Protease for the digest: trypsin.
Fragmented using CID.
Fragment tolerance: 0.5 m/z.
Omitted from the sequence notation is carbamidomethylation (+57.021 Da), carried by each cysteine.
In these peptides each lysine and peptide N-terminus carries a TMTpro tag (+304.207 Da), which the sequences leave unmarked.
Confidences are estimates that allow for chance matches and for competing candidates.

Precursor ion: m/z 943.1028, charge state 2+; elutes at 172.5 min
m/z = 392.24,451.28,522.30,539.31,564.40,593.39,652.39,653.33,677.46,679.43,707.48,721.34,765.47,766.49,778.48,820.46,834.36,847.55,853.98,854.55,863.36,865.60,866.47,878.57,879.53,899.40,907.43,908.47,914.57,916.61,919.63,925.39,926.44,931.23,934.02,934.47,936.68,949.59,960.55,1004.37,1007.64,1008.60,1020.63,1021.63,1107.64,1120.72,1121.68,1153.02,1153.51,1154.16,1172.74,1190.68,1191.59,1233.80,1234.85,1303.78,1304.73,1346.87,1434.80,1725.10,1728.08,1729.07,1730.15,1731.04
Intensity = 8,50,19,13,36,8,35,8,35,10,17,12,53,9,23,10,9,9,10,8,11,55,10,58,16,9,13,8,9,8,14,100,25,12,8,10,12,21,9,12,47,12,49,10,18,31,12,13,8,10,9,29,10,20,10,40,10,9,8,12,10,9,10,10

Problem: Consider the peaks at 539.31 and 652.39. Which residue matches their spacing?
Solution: Here the gap is 113.08, a match for leucine or isoleucine (L/I) with its residue mass of 113.08.

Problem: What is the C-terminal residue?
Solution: Lysine (K).

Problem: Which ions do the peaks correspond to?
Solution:
- y1 +K, 451.28
- y2 +L, 564.40
- y3 +L, 677.46
- y4 +T, 778.48
- y5 +S, 865.60
- y6 +A, 936.68
- y7 +A, 1007.64
- y8 +L, 1120.72
- y9 +L, 1233.80
- y10 +L, 1346.87
- b1 +S, 392.24
- b2 +F, 539.31
- b3 +L, 652.39
- b4 +L, 765.47
- b5 +L, 878.57
- b6 +A, 949.59
- b7 +A, 1020.63
- b8 +S, 1107.64
- b11 +TLL, 1434.80
- y5-H2O, 847.55
- b2-NH3, 522.30
- b9-H2O, 1190.68
- b10-H2O, 1303.78
- precursor-H2O²⁺, 934.02
- b3 isotope, 653.33
- b4 isotope, 766.49
- y5 isotope, 866.47
- b5 isotope, 879.53
- y7 isotope, 1008.60
- b7 isotope, 1021.63
- y8 isotope, 1121.68
- b9-H2O isotope, 1191.59
- y9 isotope, 1234.85
- b10-H2O isotope, 1304.73

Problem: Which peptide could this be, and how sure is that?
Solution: SFLLLAASTLLK, 99%